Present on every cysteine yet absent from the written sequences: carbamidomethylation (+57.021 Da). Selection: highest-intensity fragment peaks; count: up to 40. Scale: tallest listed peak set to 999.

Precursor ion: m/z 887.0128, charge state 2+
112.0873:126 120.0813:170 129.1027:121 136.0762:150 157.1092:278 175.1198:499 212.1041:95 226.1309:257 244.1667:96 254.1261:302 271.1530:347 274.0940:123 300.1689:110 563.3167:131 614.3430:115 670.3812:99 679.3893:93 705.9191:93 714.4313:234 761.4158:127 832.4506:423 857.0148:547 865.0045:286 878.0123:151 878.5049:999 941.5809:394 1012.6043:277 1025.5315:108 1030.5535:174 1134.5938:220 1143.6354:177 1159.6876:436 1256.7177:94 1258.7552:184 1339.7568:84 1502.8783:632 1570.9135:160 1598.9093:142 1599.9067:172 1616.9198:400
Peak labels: 175.1198 y1 +R | 941.5809 y9 | 1159.6876 y11 +FA | 1258.7552 y12 +V | 1502.8783 y14 +PF | 1616.9198 y15 +N | 271.1530 b2 +RN | 614.3430 b5 +PFV | 761.4158 b6 +F | 832.4506 b7 +A | 1030.5535 b9 +PT | 1143.6354 b10 +L | 1256.7177 b11 +L | 679.3893 b12^2+ +T | 1598.9093 b15 +VAA | 157.1092 y1-18 | 300.1689 y3-17 | 1599.9067 y15-17 | 254.1261 b2-17 | 563.3167 b10-18^2+ | 1339.7568 b12-18 | 670.3812 b12-18^2+ | 1570.9135 a15 | 878.0123 precursor-18^2+ | 878.5049 precursor-17^2+ | 212.1041 int(NP) | 112.0873 imm. R-17 | 120.0813 imm. F
Putative peptide: RNPFVFAPTLLTVAAR (prob. 99%)
Elemental formula: C83H133N23O20 | Theoretical neutral mass: 1772.0097 Da | Error: +0.7 ppm | Share of listed intensity explained: 74% | Protein match: Afamin isoform X1 (AFM, A0A6J2DHZ3) | Position in protein: 169-184

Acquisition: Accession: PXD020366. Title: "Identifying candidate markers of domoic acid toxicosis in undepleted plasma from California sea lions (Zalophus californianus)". The biological material was derived from Zalophus californianus. Experimental condition: material: plasma, undepleted. Peptides were generated by digestion with trypsin. Instrument: Orbitrap Fusion Lumos.